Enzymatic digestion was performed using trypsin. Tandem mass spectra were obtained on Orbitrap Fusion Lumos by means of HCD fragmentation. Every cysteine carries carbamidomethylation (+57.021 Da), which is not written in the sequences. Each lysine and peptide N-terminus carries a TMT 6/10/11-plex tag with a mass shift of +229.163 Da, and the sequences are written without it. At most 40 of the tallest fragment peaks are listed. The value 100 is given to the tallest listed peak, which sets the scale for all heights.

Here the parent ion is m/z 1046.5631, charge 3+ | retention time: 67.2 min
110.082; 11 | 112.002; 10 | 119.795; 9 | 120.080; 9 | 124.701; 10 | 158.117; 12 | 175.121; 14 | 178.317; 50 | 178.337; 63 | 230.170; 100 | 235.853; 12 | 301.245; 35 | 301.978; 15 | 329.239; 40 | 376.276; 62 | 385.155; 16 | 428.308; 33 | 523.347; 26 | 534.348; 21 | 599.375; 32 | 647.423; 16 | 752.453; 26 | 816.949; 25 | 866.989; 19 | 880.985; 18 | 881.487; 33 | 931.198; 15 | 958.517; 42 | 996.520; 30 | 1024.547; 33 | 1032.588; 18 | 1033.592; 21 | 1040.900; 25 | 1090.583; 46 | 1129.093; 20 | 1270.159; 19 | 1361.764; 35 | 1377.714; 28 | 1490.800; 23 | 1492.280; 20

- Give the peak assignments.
  y(1) +K	376.276
y(2) +F	523.347
y(4) +TQ	752.453
y(5) +E	881.487
y(6) +D	996.520
y(10)	1377.714
y(15)++	1090.583
y(18)++ +PFD	1270.159
b(1) +V	329.239
b(2) +V	428.308
b(4) +GN	599.375
b(7) +PFD	958.517
b(11)++	816.949
b(12)++ +Q	880.985
b(17)++	1129.093
a(1)	301.245
precursor-NH3+++	1040.900
imm. F	120.080
whole tag	230.170

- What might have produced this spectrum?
  VVGNPFDSKTEQGPQVDETQFK (confidence 0.99)

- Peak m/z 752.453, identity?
  The peak at m/z 752.453 is the ion y(4), which here means the last 4 residues (TQFK), charge 1+.